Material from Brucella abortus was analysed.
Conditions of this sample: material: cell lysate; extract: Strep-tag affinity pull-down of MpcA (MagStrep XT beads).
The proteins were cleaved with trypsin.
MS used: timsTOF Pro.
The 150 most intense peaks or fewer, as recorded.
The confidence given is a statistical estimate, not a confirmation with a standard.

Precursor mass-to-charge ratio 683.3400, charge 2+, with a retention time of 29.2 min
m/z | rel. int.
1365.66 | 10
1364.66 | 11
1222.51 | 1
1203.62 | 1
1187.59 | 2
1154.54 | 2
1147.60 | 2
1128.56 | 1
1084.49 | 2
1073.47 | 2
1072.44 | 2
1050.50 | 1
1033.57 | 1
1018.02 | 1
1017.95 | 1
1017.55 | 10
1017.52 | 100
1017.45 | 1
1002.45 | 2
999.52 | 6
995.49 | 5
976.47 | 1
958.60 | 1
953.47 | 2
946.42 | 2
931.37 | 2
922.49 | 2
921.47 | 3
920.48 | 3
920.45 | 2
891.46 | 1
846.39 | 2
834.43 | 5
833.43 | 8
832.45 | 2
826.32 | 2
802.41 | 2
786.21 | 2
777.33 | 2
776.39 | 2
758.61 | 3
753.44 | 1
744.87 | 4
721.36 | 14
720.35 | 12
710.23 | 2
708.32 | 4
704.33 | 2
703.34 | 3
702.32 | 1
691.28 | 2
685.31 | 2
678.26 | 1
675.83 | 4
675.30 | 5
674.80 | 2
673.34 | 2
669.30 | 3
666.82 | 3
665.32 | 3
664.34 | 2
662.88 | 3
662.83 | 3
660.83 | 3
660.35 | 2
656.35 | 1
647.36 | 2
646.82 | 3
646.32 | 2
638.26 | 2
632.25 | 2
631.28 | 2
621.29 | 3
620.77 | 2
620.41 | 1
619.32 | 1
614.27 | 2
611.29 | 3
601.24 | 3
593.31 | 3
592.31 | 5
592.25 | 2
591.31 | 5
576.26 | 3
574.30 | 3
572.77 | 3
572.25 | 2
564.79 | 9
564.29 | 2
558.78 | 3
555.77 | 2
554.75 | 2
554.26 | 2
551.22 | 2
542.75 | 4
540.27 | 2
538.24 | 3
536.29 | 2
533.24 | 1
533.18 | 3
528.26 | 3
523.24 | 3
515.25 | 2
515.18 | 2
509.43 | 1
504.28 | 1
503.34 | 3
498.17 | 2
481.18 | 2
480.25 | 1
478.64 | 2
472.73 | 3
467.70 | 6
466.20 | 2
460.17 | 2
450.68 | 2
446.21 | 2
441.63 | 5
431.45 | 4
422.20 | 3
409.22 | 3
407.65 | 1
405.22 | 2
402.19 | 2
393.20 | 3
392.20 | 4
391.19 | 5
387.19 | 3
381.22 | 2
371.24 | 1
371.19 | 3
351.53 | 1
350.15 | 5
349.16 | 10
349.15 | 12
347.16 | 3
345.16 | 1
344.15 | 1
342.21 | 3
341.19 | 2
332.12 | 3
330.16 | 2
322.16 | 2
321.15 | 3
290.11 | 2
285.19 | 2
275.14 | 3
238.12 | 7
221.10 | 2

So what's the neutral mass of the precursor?
Multiplying (m/z − 1.00728) by 2 gives a neutral mass of 1364.665 Da.

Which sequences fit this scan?
YGQPSIESITDR
Match confidence: confident, 99%
Next best: none found

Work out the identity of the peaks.
y3 +TDR = 391.19; y4 +I = 504.28; y5 +S = 591.31; y6 +E = 720.35; y7 +I = 833.43; y8 +S = 920.48; y9 +P = 1017.52; b2 +YG = 221.10; b3 +Q = 349.15; b4 +P = 446.21; b5 +S = 533.24; b6 +I = 646.32; y9-H2O = 999.52; y10-NH3 = 1128.56; y10-H2O 2+ = 564.29; b3-NH3 = 332.12; a3 = 321.15; precursor = 1365.66; a3 M+1 = 322.16; b3 M+1 = 350.15; y7 M+1 = 834.43

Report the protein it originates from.
Ferrochelatase (hemH, P0A3D8), residues 129 to 140.

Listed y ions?
y3, y4, y5, y6, y7, y8 and y9.